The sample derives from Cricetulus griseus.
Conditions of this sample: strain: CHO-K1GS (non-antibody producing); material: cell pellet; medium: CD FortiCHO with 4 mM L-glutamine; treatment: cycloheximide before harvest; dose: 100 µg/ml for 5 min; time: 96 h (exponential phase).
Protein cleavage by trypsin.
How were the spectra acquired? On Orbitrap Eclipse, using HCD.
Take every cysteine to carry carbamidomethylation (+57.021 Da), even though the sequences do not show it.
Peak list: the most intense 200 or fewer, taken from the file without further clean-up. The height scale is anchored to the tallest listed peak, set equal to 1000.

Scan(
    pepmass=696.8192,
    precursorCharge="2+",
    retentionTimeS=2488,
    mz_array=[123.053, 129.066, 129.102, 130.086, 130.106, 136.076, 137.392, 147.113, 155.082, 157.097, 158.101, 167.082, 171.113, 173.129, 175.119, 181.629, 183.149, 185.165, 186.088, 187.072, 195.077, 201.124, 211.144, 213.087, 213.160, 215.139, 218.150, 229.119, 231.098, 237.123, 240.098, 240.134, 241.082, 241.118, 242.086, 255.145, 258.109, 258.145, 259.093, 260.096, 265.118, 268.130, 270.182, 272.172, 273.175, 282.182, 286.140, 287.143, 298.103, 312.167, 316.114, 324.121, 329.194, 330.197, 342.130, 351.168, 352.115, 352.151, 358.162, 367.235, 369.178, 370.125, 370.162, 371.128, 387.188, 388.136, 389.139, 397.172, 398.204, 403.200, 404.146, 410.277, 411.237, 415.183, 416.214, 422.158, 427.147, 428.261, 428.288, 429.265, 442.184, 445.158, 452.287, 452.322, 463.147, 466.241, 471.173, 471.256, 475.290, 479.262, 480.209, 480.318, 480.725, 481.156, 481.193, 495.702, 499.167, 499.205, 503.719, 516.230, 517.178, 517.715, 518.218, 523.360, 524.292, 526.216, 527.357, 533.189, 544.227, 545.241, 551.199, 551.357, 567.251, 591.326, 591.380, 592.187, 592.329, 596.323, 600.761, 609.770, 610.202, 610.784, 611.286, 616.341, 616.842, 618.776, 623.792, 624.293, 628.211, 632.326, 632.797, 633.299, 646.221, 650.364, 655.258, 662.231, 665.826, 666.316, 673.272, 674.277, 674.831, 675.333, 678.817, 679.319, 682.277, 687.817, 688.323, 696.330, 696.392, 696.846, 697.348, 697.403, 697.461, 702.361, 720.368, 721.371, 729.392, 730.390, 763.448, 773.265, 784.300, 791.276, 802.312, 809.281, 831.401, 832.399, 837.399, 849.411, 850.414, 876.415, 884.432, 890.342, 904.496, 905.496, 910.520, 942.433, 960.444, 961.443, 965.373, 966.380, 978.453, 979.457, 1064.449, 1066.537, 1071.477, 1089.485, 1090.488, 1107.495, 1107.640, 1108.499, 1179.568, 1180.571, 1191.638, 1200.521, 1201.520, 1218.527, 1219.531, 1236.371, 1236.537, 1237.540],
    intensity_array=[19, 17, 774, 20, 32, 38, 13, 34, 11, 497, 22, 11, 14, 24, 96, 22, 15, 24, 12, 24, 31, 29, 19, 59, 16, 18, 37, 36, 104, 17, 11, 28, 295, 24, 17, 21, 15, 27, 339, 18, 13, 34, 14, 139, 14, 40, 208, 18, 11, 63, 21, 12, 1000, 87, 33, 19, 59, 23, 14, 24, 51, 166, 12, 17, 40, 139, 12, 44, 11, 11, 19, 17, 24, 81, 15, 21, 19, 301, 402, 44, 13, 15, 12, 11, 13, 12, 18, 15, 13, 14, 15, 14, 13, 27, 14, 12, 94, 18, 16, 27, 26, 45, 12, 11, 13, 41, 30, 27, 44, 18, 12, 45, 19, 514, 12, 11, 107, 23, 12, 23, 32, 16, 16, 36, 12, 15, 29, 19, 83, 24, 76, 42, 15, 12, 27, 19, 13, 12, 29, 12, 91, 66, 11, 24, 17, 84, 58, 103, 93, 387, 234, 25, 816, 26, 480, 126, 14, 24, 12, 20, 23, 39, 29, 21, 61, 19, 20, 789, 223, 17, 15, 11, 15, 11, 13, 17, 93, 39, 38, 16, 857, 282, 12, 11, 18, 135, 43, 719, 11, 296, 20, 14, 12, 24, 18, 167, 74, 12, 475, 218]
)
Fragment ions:
- y3, 329.19
- y8, 978.45
- y7, 849.41
- a2, 129.10
- y9, 1107.50
- y5, 591.33
- b2, 157.10
- y6, 720.37
- y10, 1236.54
- internal-EE, 259.09
- y4, 428.26
- y9 isotope, 1108.50
- internal-EE-H2O, 241.08
- y8 isotope, 979.46
- y7 isotope, 850.41
- y10 isotope, 1237.54
- b3, 286.14
- b11, 1218.53
- internal-EEE-H2O, 370.13
- y2, 272.17
- internal-EEE, 388.14
- y9-H2O, 1089.49
- y6 isotope, 721.37
- y5 isotope, 592.33
- internal-EE-CO, 231.10
- y1, 175.12
- y8-H2O, 960.44
- y3 isotope, 330.20
- p-H2O²⁺, 687.82
- b4, 415.18
- b11 isotope, 1219.53
- y3-NH3, 312.17
- y7-H2O, 831.40
- p-H2O²⁺ isotope, 688.32
- b5, 544.23
- b4-H2O, 397.17
- y4 isotope, 429.27
- y9-H2O isotope, 1090.49
- b5-H2O, 526.22
- a4, 387.19
- y8-H2O isotope, 961.44
- b8, 965.37
- immonium Y, 136.08
- internal-VE, 229.12
- b3-H2O, 268.13
- a2 isotope, 130.11
- b6, 673.27
- internal-VE-CO, 201.12
- b7, 802.31
- b6-H2O, 655.26
- a5, 516.23
- a3, 258.15
- internal-EEEE, 517.18
- y6-H2O, 702.36
- y4-NH3, 411.24
- b7-H2O, 784.30
- y10-H2O²⁺, 609.77
- b2 isotope, 158.10
- internal-EEY, 422.16
- y2-NH3, 255.15
- internal-EEY-H2O, 404.15
- y7-H2O isotope, 832.40
- internal-EE isotope, 260.10
- b3 isotope, 287.14
- y9-H2O²⁺, 545.24
- internal-EEE-H2O isotope, 371.13
- internal-EE-H2O isotope, 242.09
- b8 isotope, 966.38
- y10²⁺, 618.78
- y2 isotope, 273.18
- internal-VEE, 358.16
- y8-H2O²⁺, 480.73
- internal-EEEY, 551.20
- b6 isotope, 674.28
- b9, 1064.45
- internal-EEE isotope, 389.14
- internal-GP, 155.08
What it could be:
1. GVEEEEEYVGPR | 99%
Molecular formula: C59H89N15O24; Matched intensity: 71%; Cleavages seen: 10 of 11; Order not fixed by the main ion series: G1-V2